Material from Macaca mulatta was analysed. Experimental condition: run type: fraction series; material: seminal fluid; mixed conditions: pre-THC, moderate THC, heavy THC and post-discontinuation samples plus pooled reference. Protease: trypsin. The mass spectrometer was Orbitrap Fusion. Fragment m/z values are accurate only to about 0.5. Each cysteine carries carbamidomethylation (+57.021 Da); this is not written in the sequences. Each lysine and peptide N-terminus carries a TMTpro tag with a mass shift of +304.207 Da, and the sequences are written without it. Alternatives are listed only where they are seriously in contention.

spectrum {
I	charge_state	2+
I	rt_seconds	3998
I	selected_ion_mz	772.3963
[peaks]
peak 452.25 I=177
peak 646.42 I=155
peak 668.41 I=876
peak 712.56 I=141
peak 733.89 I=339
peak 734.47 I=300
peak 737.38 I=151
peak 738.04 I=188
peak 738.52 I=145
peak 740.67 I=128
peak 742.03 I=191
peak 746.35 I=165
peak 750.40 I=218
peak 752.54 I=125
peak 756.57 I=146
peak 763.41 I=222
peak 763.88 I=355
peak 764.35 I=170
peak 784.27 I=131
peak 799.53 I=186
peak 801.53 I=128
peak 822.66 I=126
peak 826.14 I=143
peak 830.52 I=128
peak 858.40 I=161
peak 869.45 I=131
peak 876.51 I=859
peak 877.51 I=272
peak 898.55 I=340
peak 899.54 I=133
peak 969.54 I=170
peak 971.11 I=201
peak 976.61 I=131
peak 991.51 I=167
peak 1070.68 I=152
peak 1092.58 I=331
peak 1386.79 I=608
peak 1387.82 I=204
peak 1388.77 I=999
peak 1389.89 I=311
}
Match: FTDMVATANNR
Match probability: 99%
Modified residues: only the fixed ones
Chemical formula: C59[13C]7H107N17[15N]2O21S
Precursor error: -0.3 ppm
Explained intensity: 42%
Cleavages seen: 7 of 10
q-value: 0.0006
Observed mass: 1542.778 Da
Order taken from the database: A8-R11
Interpreted peaks: {"646.42": "y(6)+", "876.51": "y(8)+", "991.51": "y(9)+", "1092.58": "y(10)+", "452.25": "b(1)+", "668.41": "b(3)+", "799.53": "b(4)+", "898.55": "b(5)+", "969.54": "b(6)+", "1070.68": "b(7)+", "858.40": "y(8)-H2O+", "763.88": "parent-H2O++", "877.51": "y(8)+ iso1", "899.54": "b(5)+ iso1"}